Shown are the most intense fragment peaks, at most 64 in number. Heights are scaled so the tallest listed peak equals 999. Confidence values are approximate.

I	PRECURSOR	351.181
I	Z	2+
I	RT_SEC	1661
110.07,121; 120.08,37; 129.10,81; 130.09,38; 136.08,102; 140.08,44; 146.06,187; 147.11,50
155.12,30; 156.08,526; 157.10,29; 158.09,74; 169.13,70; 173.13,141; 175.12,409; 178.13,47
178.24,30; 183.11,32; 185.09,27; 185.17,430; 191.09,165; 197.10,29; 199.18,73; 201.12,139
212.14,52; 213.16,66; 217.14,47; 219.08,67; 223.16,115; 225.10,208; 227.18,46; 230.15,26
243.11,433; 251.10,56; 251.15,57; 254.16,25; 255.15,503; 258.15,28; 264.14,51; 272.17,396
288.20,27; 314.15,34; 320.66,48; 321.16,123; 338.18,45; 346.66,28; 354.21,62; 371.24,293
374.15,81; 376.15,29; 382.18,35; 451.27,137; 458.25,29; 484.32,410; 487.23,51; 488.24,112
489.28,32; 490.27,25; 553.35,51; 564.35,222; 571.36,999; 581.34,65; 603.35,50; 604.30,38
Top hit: PDAATAR
How sure: very low, 25%
Peaks accounted for:
- 158.09: y1-17
- 175.12: y1
- 185.09: a2
- 489.28: y5
- 604.30: y6

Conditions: This sample is of Moorella thermoacetica ATCC 39073 origin. Conditions of this sample: strain: ATCC 39073. enzyme=trypsin. Spectra from Orbitrap Fusion Lumos, fragmentation method HCD.